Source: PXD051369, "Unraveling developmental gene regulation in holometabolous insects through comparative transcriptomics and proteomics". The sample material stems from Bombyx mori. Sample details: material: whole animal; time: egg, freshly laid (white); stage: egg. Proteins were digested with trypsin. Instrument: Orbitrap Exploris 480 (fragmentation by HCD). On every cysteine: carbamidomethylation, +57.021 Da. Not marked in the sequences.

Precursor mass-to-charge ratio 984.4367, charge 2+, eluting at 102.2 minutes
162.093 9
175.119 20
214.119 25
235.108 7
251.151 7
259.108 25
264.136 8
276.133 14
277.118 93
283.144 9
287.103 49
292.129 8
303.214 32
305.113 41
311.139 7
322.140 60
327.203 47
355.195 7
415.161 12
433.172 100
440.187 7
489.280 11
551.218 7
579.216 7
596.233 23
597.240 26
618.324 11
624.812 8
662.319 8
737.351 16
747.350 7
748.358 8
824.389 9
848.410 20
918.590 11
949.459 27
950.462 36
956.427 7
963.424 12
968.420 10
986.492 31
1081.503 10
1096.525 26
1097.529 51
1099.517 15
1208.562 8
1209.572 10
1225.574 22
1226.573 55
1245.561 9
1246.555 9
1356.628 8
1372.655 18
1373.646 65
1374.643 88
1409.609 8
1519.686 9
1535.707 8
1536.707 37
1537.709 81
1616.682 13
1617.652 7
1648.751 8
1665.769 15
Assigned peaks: 303.214 -> y2 | 489.280 -> y4 | 618.324 -> y5 | 747.350 -> y6 | 848.410 -> y7 | 949.459 -> y8 | 1096.525 -> y9 | 1225.574 -> y10 | 1372.655 -> y11 | 1535.707 -> y12 | 305.113 -> b2 | 433.172 -> b3 | 596.233 -> b4 | 1208.562 -> y10-NH3 | 287.103 -> b2-H2O | 415.161 -> b3-H2O | 579.216 -> b4-NH3 | 277.118 -> a2 | 1209.572 -> y10-NH3+i
Rank 1: [+42.0106]-DFQYFEFTTEEADRK, weak